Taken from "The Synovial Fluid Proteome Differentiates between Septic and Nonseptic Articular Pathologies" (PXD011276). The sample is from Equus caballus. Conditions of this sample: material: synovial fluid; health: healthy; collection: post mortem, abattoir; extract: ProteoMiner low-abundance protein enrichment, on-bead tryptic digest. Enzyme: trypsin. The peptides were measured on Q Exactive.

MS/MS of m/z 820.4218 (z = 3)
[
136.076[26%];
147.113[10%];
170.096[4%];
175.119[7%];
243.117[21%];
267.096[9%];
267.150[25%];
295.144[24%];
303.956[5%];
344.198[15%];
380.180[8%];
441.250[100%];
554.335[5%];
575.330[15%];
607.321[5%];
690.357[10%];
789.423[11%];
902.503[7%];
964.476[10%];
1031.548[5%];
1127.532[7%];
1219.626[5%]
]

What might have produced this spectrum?
IGDHLALEDYLSTELVDTWLR
Certainty: 99%

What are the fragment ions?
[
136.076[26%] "imm Y";
147.113[10%] "n/a";
170.096[4%] "n/a";
175.119[7%] "y1";
243.117[21%] "n/a";
267.096[9%] "n/a";
267.150[25%] "n/a";
295.144[24%] "n/a";
303.956[5%] "n/a";
344.198[15%] "n/a";
380.180[8%] "n/a";
441.250[100%] "n/a";
554.335[5%] "n/a";
575.330[15%] "y4";
607.321[5%] "b6";
690.357[10%] "y5";
789.423[11%] "y6";
902.503[7%] "y7";
964.476[10%] "b9";
1031.548[5%] "y8";
1127.532[7%] "b10";
1219.626[5%] "y10"
]